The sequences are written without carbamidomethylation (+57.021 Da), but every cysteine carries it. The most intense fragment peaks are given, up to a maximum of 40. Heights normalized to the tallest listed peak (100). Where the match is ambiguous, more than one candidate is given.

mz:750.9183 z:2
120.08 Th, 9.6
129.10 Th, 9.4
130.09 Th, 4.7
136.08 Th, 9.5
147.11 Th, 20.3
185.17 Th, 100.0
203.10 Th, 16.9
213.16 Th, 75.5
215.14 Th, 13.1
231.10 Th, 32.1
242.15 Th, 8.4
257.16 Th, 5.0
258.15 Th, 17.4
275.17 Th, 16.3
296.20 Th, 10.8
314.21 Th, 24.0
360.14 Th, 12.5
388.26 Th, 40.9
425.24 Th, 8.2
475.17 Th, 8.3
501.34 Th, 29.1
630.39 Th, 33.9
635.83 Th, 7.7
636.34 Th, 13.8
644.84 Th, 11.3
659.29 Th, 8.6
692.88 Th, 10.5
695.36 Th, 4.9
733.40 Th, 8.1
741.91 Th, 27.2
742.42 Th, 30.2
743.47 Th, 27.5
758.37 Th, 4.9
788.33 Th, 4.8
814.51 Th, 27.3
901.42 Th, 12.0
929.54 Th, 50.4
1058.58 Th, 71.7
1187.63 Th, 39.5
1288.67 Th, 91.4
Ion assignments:
mz,ion
147.11,y1
275.17,y2
388.26,y3
501.34,y4
630.39,y5
743.47,y6
814.51,y7
929.54,y8
1058.58,y9
1187.63,y10
1288.67,y11
644.84,y11++
213.16,b2
314.21,b3
758.37,b7
129.10,y1-H2O
130.09,y1-NH3
257.16,y2-H2O
258.15,y2-NH3
635.83,y11-H2O++
296.20,b3-H2O
425.24,b4-H2O
185.17,a2
741.91,prec-H2O++
203.10,int. TE-CO
215.14,int. LT
231.10,int. TE
242.15,int. LQ
360.14,int. TEE
475.17,int. TEED
Proposed peptide: VLTEEDALEILQK - high, 99%
Modifications: none | Theoretical neutral mass: 1499.8083 Da | Protein: Mitochondrial enolase superfamily member 1 (ENOSF1, Q7L5Y1) | Protein positions: 158-170 | Protein's organism: Homo sapiens | Observed mass: 1499.822 Da | Order taken from the database: V1-L2

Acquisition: Sample species: Homo sapiens. MS/MS fragmentation: HCD.